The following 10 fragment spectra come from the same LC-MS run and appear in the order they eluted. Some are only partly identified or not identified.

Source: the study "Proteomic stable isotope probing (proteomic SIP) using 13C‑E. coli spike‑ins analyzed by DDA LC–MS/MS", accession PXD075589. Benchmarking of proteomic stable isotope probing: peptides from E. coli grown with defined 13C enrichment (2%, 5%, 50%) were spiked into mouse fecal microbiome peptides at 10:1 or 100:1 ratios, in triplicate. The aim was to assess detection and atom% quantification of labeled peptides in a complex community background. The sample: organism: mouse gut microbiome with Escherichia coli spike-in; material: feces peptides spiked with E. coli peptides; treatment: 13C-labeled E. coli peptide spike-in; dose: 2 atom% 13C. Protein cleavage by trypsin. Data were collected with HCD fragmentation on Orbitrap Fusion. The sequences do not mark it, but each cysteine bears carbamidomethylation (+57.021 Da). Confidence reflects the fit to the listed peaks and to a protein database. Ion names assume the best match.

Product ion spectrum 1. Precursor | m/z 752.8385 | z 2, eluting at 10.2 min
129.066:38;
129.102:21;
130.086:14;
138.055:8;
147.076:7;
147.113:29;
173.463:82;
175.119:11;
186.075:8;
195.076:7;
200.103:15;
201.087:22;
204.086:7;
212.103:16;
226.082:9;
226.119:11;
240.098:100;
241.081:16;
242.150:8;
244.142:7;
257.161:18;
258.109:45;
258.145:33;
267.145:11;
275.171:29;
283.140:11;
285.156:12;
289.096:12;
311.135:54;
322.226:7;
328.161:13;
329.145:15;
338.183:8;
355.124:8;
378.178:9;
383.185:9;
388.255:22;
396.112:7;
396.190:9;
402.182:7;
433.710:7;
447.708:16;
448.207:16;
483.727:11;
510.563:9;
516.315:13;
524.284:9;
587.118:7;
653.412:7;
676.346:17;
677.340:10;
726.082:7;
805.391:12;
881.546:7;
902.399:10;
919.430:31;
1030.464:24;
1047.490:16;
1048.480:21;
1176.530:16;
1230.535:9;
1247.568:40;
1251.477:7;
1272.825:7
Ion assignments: 129.102 y1-H2O; 130.086 y1-NH3; 147.113 y1; 200.103 QA internal; 201.087 AQ(+0.98) internal; 240.098 b2-H2O; 241.081 b2-NH3; 242.150 QI internal; 257.161 y2-H2O; 258.109 b2; 258.145 y2-NH3; 275.171 y2; 289.096 CQ internal; 311.135 b3-H2O; 329.145 b3; 388.255 y3; 402.182 CQI internal; 516.315 y4; 676.346 y5; 805.391 y6; 902.399 y7-NH3; 919.430 y7; 1030.464 y8-NH3; 1047.490 y8; 1176.530 y9; 1230.535 y10-NH3; 1247.568 y10
Peptide candidates:
  EQAQ(+0.98)QNECQIQK, probability 0.85
  EQAQQ(+0.98)NECQIQK, probability 0.15
The site of the modification is ambiguous.
Cleavages seen: 10 of 11

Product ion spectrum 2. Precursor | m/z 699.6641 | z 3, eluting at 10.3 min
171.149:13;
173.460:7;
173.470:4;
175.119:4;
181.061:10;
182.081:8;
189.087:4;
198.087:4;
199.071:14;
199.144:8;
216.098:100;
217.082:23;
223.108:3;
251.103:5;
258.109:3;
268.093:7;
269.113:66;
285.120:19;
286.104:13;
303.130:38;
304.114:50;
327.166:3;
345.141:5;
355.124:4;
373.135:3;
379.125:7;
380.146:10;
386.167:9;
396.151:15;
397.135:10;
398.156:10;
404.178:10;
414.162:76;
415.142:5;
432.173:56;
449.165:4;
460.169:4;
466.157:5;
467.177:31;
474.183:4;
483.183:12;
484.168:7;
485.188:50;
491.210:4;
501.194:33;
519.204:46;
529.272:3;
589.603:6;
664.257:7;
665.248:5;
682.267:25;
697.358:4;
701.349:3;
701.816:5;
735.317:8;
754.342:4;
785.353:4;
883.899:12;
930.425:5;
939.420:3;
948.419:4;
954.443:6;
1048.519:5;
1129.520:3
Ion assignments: 171.149 a2; 175.119 y1; 199.144 b2; 589.603 y14 3+; 735.317 y11 2+; 883.899 y14 2+; 939.420 y15-H2O 2+; 948.419 y15 2+; 1048.519 y8
Peptide candidates:
  VVEPTVCCTPEVHHHHR selected as M+3, probability 0.25

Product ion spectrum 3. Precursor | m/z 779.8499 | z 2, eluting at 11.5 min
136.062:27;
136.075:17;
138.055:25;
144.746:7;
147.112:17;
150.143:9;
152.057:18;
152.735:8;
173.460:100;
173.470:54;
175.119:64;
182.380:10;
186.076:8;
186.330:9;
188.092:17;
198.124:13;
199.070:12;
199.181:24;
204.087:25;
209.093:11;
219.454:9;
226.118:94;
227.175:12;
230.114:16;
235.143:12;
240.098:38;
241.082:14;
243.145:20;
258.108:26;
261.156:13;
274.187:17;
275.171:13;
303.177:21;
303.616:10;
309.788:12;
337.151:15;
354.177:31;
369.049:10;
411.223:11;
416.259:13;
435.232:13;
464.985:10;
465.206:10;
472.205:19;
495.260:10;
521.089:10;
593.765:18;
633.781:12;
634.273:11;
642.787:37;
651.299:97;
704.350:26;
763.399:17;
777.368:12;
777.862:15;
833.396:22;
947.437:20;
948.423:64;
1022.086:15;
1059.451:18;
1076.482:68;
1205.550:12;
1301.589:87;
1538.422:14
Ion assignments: 175.119 y1; 198.124 QP-CO internal; 226.118 QP internal; 230.114 a2; 240.098 b2-H2O; 241.082 b2-NH3; 258.108 b2; 303.177 y2; 337.151 b3-H2O; 354.177 QPQ internal; 416.259 y3; 465.206 b4-H2O; 593.765 y9-H2O 2+; 642.787 y10-NH3 2+; 651.299 y10 2+; 704.350 y5; 833.396 y6; 948.423 y7; 1059.451 y8-NH3; 1076.482 y8; 1301.589 y10
Peptide candidates:
  EQPQQN(+0.98)ECQIQR, probability 0.90
  EQPQQ(+0.98)NECQIQR, probability 0.05
The site of the modification is ambiguous.
Cleavages seen: 8 of 11

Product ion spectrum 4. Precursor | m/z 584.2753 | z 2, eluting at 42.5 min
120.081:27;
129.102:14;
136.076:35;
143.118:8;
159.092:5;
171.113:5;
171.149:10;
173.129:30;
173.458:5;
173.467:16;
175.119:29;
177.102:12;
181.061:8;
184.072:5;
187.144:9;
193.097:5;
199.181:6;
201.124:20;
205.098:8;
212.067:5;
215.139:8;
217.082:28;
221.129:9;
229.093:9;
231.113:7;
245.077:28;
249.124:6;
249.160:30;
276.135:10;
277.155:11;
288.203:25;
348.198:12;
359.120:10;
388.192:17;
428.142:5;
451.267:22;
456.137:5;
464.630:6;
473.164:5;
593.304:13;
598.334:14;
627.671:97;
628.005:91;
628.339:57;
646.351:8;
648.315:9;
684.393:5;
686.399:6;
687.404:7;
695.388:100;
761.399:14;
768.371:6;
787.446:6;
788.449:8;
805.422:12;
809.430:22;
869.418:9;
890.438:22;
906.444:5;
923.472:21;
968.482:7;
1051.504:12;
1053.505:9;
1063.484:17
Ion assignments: 120.081 immonium F; 136.076 immonium Y; 175.119 y1; 217.082 a2; 245.077 b2; 288.203 y2; 348.198 y5 2+; 359.120 b3; 451.267 y3; 456.137 b4-NH3; 473.164 b4; 598.334 y4; 695.388 y5; 809.430 y6; 906.444 y7-NH3; 923.472 y7
Peptide candidates:
  DENNPFYLR, probability 0.99
Cleavages seen: 7 of 8

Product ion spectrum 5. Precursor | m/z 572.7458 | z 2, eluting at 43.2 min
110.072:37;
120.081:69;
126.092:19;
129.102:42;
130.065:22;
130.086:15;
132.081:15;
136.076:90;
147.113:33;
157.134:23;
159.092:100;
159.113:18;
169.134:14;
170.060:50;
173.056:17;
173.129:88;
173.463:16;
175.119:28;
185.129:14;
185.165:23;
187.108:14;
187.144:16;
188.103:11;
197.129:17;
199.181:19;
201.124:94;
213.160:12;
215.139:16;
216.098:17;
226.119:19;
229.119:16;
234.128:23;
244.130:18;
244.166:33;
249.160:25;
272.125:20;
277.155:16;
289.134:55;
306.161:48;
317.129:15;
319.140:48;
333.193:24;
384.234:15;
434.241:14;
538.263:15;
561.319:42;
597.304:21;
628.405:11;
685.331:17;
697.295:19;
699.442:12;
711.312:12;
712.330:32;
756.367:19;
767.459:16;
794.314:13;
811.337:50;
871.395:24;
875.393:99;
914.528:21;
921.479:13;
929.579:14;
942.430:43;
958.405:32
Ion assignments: 110.072 immonium H; 120.081 immonium F; 136.076 immonium Y; 159.092 immonium W; 306.161 a2; 319.140 y2; 697.295 y5; 794.314 y6-NH3; 811.337 y6; 958.405 y7
Peptide candidates:
  WFNTNYHY, probability 0.85
Cleavages seen: 4 of 7

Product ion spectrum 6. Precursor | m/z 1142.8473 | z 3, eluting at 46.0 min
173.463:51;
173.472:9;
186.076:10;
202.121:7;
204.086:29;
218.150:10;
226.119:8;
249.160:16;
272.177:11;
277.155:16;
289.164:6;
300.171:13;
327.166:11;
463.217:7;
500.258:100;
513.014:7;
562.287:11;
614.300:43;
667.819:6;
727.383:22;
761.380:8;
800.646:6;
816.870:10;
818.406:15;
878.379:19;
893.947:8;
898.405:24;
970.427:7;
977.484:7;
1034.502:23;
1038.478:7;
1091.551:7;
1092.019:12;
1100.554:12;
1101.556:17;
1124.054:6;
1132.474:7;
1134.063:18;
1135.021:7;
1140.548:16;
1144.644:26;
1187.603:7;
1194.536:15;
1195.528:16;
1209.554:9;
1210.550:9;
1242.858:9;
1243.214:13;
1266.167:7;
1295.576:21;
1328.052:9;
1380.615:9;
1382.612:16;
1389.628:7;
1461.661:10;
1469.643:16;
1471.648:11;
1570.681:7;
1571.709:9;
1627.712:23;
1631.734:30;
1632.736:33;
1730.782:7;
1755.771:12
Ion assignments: 226.119 PAG internal; 249.160 a2; 277.155 b2; 289.164 y2; 327.166 PAGT internal; 500.258 y4; 562.287 b5; 614.300 y5; 727.383 y6; 898.405 y17 2+; 977.484 y8; 1034.502 y9; 1194.536 y10; 1295.576 y11; 1382.612 y12; 1389.628 b12; 1469.643 y13; 1570.681 y14; 1627.712 y15; 1631.734 b15; 1632.736 b15 iso1
Peptide candidates:
  IYVDAVINHM(+15.99)CGAGNPAGTSSTCGSYLNPNNR, probability 0.70
  IYVDAVINHMCGSGNPAGTSSTCGSYLNPNNR, probability 0.30
The evidence is split between these peptides.

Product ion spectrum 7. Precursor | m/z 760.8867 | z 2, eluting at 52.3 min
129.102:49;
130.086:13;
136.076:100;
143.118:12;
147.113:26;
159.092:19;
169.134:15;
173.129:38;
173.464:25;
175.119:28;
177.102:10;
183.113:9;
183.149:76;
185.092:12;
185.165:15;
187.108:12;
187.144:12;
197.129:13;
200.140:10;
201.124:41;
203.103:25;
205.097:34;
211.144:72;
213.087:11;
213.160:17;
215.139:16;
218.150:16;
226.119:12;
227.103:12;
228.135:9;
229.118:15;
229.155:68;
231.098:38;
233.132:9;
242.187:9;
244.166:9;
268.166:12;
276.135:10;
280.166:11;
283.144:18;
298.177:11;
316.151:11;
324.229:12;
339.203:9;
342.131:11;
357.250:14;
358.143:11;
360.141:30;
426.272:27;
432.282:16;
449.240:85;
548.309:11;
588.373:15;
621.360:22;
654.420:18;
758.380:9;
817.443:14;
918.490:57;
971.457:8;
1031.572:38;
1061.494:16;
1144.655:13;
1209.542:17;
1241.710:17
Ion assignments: 203.103 a2; 211.144 y2-H2O; 213.087 b2-H2O; 229.155 y2; 231.098 b2; 342.131 b3-H2O; 357.250 y3; 360.141 b3; 654.420 y6
Peptide candidates:
  TEEVM(+15.99)FNPSLKPL, probability 0.80

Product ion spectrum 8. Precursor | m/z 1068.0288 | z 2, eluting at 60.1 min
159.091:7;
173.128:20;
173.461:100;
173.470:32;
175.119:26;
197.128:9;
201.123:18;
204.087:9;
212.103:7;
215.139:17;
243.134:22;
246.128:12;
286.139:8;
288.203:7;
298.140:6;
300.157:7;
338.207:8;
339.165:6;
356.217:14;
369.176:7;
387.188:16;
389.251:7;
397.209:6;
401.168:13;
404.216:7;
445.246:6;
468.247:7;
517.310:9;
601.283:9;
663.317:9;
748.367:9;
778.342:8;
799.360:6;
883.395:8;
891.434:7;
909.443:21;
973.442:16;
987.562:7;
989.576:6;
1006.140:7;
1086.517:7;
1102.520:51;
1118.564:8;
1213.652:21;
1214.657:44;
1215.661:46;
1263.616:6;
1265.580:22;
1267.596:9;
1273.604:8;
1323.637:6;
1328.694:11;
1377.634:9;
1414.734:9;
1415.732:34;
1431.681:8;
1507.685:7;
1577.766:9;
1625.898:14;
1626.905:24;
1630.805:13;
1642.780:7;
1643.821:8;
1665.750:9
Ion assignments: 215.139 a2; 243.134 b2; 338.207 b3-H2O; 356.217 b3; 387.188 y4-NH3; 404.216 y4; 778.342 y7; 891.434 y8; 1102.520 y10; 1265.580 y11; 1507.685 y13; 1665.750 y15
Peptide candidates:
  EILLGTNQYPNINEMAADK selected as M+1, probability 0.99
Cleavages seen: 9 of 18

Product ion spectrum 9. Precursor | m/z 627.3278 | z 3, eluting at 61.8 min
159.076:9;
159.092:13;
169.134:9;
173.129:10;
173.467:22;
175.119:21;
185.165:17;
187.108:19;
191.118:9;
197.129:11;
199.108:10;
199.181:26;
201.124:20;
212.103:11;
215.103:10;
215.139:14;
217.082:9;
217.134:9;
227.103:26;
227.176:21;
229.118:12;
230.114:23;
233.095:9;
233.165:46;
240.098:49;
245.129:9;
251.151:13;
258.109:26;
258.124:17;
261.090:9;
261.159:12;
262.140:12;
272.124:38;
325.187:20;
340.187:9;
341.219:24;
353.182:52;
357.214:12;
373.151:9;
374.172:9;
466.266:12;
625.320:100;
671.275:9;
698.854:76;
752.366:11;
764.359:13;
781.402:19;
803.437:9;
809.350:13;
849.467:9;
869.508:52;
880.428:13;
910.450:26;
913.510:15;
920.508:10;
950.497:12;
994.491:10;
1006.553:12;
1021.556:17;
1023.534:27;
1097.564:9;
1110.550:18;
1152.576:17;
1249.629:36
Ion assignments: 230.114 a2; 240.098 b2-H2O; 258.109 b2; 262.140 y2; 340.187 PEI internal; 353.182 b3-H2O; 357.214 D(+14.02)KV internal; 374.172 FPE internal; 466.266 b4-H2O; 625.320 y10 2+; 698.854 y11 2+; 781.402 y6; 910.450 y7; 1023.534 y8; 1152.576 y9; 1249.629 y10
Peptide candidates:
  EQLIFPEIEYD(+14.02)KVDK, probability 0.70
  EQLIFPEIEYDKVD(+14.02)K, probability 0.10
The site of the modification is ambiguous.

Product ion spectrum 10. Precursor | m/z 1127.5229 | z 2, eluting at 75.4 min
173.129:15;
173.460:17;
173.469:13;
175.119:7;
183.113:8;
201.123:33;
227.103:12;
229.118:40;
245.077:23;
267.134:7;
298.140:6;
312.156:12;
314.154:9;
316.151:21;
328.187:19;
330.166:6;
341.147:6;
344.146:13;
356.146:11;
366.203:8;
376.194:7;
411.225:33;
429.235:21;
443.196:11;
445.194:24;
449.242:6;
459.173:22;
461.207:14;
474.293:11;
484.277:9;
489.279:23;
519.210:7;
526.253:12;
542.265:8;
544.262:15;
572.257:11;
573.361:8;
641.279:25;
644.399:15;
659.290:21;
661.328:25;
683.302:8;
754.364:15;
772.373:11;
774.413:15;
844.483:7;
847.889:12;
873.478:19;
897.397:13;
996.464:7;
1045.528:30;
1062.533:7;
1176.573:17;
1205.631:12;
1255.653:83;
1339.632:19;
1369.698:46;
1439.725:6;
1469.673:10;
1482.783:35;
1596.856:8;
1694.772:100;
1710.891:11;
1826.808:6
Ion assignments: none made
Peptide candidates: no confident match